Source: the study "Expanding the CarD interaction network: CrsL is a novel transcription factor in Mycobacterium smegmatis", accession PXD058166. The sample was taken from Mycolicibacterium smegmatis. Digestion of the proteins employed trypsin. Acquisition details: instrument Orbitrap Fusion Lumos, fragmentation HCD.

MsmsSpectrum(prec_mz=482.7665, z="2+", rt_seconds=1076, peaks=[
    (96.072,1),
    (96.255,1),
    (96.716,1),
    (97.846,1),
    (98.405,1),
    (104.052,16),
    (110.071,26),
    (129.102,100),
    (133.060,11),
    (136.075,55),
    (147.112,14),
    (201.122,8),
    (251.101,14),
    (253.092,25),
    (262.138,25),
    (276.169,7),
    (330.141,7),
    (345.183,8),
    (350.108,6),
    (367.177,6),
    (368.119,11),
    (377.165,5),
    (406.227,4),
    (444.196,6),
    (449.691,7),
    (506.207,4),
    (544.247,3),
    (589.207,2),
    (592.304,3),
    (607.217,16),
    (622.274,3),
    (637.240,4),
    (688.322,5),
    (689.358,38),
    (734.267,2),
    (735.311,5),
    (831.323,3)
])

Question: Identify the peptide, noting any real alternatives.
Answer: FKPWTSAK 98%

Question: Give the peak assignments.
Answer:
ion	m/z
y(1)-H2O	129.102
y(1)	147.112
y(2)-NH3	201.122
b(2)	276.169
y(6)²⁺	345.183
y(4)	406.227
y(5)	592.304
y(6)	689.358